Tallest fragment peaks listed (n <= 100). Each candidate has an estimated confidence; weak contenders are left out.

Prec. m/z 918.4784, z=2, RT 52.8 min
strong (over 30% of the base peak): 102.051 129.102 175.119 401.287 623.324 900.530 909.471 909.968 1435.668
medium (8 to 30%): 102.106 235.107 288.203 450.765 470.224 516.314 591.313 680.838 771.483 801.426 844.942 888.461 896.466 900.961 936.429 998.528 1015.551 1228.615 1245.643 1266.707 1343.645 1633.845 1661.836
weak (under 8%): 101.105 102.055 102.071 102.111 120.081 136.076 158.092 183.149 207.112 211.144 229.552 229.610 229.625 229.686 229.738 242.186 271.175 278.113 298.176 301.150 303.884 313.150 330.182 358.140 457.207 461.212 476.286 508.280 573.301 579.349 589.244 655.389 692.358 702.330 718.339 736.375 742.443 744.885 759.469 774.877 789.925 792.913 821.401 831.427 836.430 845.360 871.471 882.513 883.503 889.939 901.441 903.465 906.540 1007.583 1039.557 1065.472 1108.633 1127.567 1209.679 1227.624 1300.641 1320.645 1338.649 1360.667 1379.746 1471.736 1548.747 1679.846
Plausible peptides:
  FSLKDTEDEVRDIIR 0.99
Monoisotopic mass: 1834.9425 Da
Explained intensity: 71%
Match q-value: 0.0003
Protein: Ryanodine receptor 2 (RYR2, Q92736)
Organism: Homo sapiens
Neutral mass: 1834.942 Da
Residues whose order the peaks leave open: V10-R11
Labelled peaks:
| m/z | ion |
|---|---|
| 175.119 | y1 |
| 288.203 | y2 |
| 401.287 | y3 |
| 516.314 | y4 |
| 771.483 | y6 |
| 900.530 | y7 |
| 450.765 | y7++ |
| 1015.551 | y8 |
| 508.280 | y8++ |
| 1245.643 | y10 |
| 623.324 | y10++ |
| 1360.667 | y11 |
| 680.838 | y11++ |
| 744.885 | y12++ |
| 801.426 | y13++ |
| 844.942 | y14++ |
| 235.107 | b2 |
| 476.286 | b4 |
| 591.313 | b5 |
| 692.358 | b6 |
| 821.401 | b7 |
| 936.429 | b8 |
| 1065.472 | b9 |
| 1320.645 | b11 |
| 1435.668 | b12 |
| 718.339 | b12++ |
| 1548.747 | b13 |
| 774.877 | b13++ |
| 1661.836 | b14 |
| 831.427 | b14++ |
| 158.092 | y1-NH3 |
| 271.175 | y2-NH3 |
| 655.389 | y5-NH3 |
| 882.513 | y7-H2O |
| 883.503 | y7-NH3 |
| 998.528 | y8-NH3 |
| 1127.567 | y9-NH3 |
| 1227.624 | y10-H2O |
| 1228.615 | y10-NH3 |
| 1343.645 | y11-NH3 |
| 1471.736 | y12-NH3 |
| 736.375 | y12-NH3++ |
| 792.913 | y13-NH3++ |
| 836.430 | y14-NH3++ |
| 330.182 | b3-H2O |
| 573.301 | b5-H2O |
| 207.112 | a2 |
| 1633.845 | a14 |
| 909.471 | precursor-H2O++ |
| 909.968 | precursor-NH3++ |
| 242.186 | internal LK |
| 102.055 | immonium E |
| 120.081 | immonium F |

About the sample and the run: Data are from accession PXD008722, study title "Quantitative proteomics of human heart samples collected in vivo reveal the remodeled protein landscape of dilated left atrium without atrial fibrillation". The analysed material came from Homo sapiens. Sample conditions: material: right atrium biopsy; clinical group: mitral valve regurgitation; fraction: 10. Cleavage enzyme: trypsin. Mass spectrometer Q Exactive, fragmentation HCD.